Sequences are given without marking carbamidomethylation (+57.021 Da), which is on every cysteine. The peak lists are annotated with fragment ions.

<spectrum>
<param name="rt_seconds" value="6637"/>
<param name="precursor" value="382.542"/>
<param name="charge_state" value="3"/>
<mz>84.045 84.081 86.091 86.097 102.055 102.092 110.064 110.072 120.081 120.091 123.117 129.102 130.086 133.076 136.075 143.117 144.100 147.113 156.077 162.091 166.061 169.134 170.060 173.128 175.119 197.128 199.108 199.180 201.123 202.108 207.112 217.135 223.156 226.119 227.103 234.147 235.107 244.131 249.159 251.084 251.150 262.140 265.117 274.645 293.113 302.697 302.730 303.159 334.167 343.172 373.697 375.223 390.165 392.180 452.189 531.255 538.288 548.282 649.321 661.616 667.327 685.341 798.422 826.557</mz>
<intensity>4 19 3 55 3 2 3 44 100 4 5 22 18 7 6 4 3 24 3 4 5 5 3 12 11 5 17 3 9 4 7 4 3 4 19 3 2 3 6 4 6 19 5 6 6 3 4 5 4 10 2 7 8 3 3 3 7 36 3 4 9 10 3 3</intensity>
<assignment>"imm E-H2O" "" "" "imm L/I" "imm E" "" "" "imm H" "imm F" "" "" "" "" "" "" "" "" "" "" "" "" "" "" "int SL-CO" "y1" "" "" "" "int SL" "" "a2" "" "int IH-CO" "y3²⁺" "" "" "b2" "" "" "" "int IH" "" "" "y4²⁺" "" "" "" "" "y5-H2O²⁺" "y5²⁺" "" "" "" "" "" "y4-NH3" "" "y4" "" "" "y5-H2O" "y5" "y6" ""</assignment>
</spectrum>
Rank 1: FSLIHPFER, almost certain
PTMs: none | Monoisotopic mass: 1144.6029 Da | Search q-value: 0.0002 | Protein: Probable cleavage and polyadenylation specificity factor subunit 1 (cpsf-1, Q9N4C2) | Neutral mass: 1144.604 Da | Order taken from the database: F1-S2, F7-E8

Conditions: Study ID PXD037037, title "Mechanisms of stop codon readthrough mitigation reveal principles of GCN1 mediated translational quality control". Species in the dataset: Caenorhabditis elegans and Homo sapiens. Protease: trypsin. How were the spectra acquired? On Q Exactive HF, using HCD.